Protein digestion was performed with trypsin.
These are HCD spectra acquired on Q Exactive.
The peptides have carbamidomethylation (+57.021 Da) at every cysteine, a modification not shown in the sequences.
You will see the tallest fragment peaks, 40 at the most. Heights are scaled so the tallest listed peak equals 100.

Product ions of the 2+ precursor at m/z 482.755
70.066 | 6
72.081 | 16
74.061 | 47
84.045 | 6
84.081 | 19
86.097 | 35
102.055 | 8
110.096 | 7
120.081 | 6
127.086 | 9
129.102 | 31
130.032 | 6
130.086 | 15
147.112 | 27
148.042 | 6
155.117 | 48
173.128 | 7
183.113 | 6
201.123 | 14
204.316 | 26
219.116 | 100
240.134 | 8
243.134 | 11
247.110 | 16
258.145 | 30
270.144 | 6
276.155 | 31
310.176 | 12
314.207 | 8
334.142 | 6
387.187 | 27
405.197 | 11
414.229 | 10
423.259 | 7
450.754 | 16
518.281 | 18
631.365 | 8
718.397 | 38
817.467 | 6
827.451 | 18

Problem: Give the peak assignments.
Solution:
ion	m/z
a2	219.116
y6	718.397
imm. L/I	86.097
y1-H2O	129.102
y2	276.155
y2-H2O	258.145
y1	147.112
y3-H2O	387.187
imm. K-NH3	84.081
y4	518.281
precursor-CH4SO²⁺	450.754
imm. V	72.081
b2	247.110
y1-NH3	130.086
int(SL)	201.123
int(LQ[Deamidated])	243.134
y3	405.197
y5	631.365
imm. E	102.055
int(SLL)	314.207
int(SL-CO)	173.128
b3	334.142
b2-CH4SO	183.113
y7	817.467
b3-CH4SO	270.144
imm. E-H2O	84.045

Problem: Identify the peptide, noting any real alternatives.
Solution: M[Oxidation]VSLLQ[Deamidated]EK
Match confidence: almost certain, 99%

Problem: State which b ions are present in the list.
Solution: b2 and b3.

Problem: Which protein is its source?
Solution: Myosin-6 (Myh6, Q02566), residues 879 to 886 (shared; other genes: 2).

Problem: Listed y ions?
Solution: y1, y2, y3, y4, y5, y6 and y7.